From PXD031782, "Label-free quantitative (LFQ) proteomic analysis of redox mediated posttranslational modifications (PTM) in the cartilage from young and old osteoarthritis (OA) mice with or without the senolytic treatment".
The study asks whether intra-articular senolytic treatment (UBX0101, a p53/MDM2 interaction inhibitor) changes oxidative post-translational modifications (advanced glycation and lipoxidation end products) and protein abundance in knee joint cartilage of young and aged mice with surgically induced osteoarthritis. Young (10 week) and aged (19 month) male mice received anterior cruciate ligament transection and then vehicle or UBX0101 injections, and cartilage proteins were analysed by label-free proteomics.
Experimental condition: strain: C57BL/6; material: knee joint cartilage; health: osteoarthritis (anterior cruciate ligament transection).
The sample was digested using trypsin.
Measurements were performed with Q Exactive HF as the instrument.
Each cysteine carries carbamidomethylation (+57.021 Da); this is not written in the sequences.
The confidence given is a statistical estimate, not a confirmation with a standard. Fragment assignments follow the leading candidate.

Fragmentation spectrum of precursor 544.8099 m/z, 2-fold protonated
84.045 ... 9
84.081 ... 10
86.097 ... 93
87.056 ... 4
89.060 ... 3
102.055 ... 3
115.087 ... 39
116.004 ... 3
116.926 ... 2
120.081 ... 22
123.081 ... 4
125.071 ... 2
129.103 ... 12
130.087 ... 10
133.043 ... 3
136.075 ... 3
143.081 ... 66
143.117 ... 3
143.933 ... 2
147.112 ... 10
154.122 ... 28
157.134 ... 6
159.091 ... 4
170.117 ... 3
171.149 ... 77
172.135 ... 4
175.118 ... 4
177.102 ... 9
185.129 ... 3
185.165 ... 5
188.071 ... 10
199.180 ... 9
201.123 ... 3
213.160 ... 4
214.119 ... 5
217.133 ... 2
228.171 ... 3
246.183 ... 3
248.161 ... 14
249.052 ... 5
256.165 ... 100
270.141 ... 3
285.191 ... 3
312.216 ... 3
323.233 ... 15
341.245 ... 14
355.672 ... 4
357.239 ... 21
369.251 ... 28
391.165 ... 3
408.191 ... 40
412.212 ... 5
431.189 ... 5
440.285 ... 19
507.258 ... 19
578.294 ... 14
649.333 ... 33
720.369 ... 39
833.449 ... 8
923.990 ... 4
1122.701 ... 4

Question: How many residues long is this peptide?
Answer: The peptide has 10 residues.

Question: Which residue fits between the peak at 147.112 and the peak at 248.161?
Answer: The spacing of 101.049 matches threonine (T), whose residue mass is 101.048.

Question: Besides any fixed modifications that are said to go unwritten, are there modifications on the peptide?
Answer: Yes, this peptide carries carbamylation on the N-terminus.

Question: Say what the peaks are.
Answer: imm K-NH3 at 84.081 | imm L/I at 86.097 | a1 at 115.087 | y1-H2O at 129.103 | y1-NH3 at 130.087 | imm C(cam) at 133.043 | b1 at 143.081 | y1 at 147.112 | internal LA-CO at 157.134 | internal LA at 185.129 | internal AAA at 214.119 | a2 at 228.171 | y2 at 248.161 | b2 at 256.165 | b3 at 369.251 | y3-NH3 at 391.165 | y3 at 408.191 | b4 at 440.285 | y4 at 507.258 | y5 at 578.294 | y6 at 649.333 | y7 at 720.369 | y8 at 833.449

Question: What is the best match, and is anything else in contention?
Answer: [Carbamyl]-VLLAAAVCTK (90%)

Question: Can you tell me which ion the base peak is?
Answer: The signal at m/z 256.165 is annotated b2: the first 2 residues (VL), charge 1+.

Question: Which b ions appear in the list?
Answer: b1, b2, b3 and b4.

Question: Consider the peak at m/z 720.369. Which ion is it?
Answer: The ion y7 gives the peak at m/z 720.369; it corresponds to the last 7 residues (AAAVCTK), charge 1+.